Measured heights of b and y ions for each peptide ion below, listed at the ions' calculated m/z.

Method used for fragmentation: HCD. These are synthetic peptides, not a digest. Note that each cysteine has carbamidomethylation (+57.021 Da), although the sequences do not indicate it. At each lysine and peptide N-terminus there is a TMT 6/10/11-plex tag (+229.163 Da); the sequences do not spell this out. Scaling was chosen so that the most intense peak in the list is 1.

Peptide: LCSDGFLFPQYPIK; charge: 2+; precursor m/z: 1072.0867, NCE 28
343.254 : 0.17 = b1
376.276 : 0.48 = y1
489.360 : 0.01 = y2
503.285 : 0.10 = b2
586.413 : 1.00 = y3
590.317 : 0.06 = b3
705.344 : 0.54 = b4
749.476 : 0.22 = y4
762.365 : 0.05 = b5
877.534 : 0.02 = y5
909.434 : 0.18 = b6
974.587 : 0.87 = y6
1022.518 : 0.33 = b7
1121.656 : 0.16 = y7
1169.586 : 0.58 = b8
1234.740 : 0.05 = y8
1381.808 : 0.01 = y9
1394.698 : 0.06 = b10
1438.830 : 0.10 = y10
1557.761 : 0.08 = b11

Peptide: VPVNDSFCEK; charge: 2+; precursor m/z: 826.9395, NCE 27
329.239 : 1.00 = b1
376.276 : 0.11 = y1
426.291 : 0.02 = b2
505.318 : 0.04 = y2
525.360 : 0.04 = b3
639.403 : 0.02 = b4
662.824 : 0.28 = y9++
665.349 : 0.07 = y3
754.430 : 0.13 = b5
812.417 : 0.04 = y4
841.462 : 0.01 = b6
899.449 : 0.21 = y5
988.530 : 0.01 = b7
1014.476 : 0.03 = y6
1128.519 : 0.07 = y7
1277.603 : 0.02 = b9
1324.641 : 0.50 = y9

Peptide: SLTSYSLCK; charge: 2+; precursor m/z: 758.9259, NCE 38
317.202 : 1.00 = b1
376.276 : 0.53 = y1
430.286 : 0.49 = b2
531.334 : 0.40 = b3
536.306 : 0.53 = y2
618.366 : 0.35 = b4
649.390 : 0.22 = y3
736.422 : 0.35 = y4
781.429 : 0.22 = b5
868.461 : 0.28 = b6
899.486 : 0.15 = y5
981.545 : 0.09 = b7
986.518 : 0.18 = y6
1087.566 : 0.14 = y7
1141.576 : 0.05 = b8
1200.650 : 0.07 = y8

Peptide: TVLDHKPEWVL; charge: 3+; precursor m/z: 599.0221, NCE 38
132.102 : 0.03 = y1
231.170 : 0.07 = y2
331.218 : 0.05 = b1
398.232 : 0.14 = b5++
430.286 : 0.09 = b2
543.370 : 0.06 = b3
576.861 : 1.00 = b6++
643.345 : 0.03 = y5
658.397 : 0.45 = b4
689.908 : 0.20 = b8++
782.948 : 0.05 = b9++
795.456 : 0.05 = b5
1000.603 : 0.02 = y6

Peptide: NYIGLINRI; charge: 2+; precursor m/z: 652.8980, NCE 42
132.102 : 0.04 = y1
288.203 : 0.06 = y2
344.213 : 0.54 = b1
402.246 : 0.12 = y3
507.276 : 0.60 = b2
515.330 : 0.10 = y4
587.351 : 0.09 = b8++
620.361 : 0.25 = b3
677.382 : 1.00 = b4
685.436 : 0.33 = y6
790.466 : 0.64 = b5
798.520 : 0.11 = y7
903.550 : 0.13 = b6
961.583 : 0.12 = y8
1017.593 : 0.12 = b7

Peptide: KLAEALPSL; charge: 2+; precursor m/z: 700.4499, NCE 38
219.134 : 0.13 = y2
316.187 : 0.45 = y3
429.271 : 0.02 = y4
450.800 : 0.62 = b4++
486.318 : 1.00 = b5++
542.860 : 0.42 = b6++
587.428 : 0.05 = b1
591.387 : 0.02 = b7++
634.903 : 0.02 = b8++
771.549 : 0.02 = b3
900.592 : 0.10 = b4
971.629 : 0.18 = b5
1084.713 : 0.11 = b6

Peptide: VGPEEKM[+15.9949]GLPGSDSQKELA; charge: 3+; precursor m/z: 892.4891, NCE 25
329.239 : 0.14 = b1
386.260 : 0.05 = b2
549.832 : 0.03 = b6++
612.355 : 0.06 = b4
623.349 : 0.03 = b7++
630.835 : 0.19 = y10++
651.860 : 0.05 = b8++
689.440 : 0.03 = y4
708.402 : 0.68 = b9++
741.398 : 0.04 = b5
785.439 : 0.05 = b11++
828.955 : 0.05 = b12++
886.469 : 1.00 = b13++
904.530 : 0.31 = y6
968.035 : 0.04 = y14++
994.014 : 0.03 = b15++
1019.557 : 0.03 = y7
1032.556 : 0.02 = y15++
1145.604 : 0.03 = y17++
1174.114 : 0.14 = y18++
1260.663 : 0.40 = y10
1415.797 : 0.04 = b9